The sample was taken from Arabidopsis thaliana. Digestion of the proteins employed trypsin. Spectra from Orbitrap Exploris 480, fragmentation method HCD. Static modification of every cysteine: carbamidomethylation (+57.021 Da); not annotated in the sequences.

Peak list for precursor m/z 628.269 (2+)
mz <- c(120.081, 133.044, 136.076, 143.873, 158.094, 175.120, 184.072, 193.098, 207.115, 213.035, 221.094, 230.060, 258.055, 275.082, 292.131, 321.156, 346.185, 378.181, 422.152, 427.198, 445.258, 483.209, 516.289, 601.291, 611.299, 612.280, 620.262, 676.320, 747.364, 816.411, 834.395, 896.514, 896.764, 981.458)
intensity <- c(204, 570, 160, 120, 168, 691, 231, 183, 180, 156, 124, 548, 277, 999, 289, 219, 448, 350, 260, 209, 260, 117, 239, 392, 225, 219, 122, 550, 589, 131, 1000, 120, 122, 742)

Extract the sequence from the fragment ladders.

Precursor m/z = 628.269, charge = 2+, neutral mass = 1254.523 Da.

y ladder, read from the C-terminal end, beginning with water plus a proton (19.018):
y1 175.120: +156.102 = R
y3 346.185: +171.065 = possibly G + N (order not shown)
y4 445.258: +99.073 = V
y5 516.289: +71.031 = A
y6 676.320: +160.031 = C(+57.02)
y7 747.364: +71.044 = A
y8 834.395: +87.031 = S
y9 981.458: +147.063 = F
Last y ion to MH+: 274.07 = possibly C(+57.02) + N (order not shown)

The b-ion series, read from the N-terminus, with a start of 1.007 (one proton):
b2 275.082: +274.075 = possibly C(+57.02) + N (order not shown)
b3 422.152: +147.070 = F

Combined: <gap 274.075>FSACAV<gap 171.065>R. These steps give only the mass of each gap.

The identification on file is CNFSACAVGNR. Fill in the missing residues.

Gap 274.075 -> C[Carbamidomethyl]N (274.074)
Gap 171.065 -> GN (171.064)
Total: 1254.523 Da calculated, 1254.523 Da from the precursor.

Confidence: confident
Peak labels:
imm F	120.081
a(1)	133.044
y(1)-NH3	158.094
y(1)	175.120
b(2)-NH3	258.055
b(2)	275.082
y(3)	346.185
b(3)	422.152
y(4)	445.258
y(5)	516.289
y(6)	676.320
y(7)	747.364
y(8)	834.395
y(9)	981.458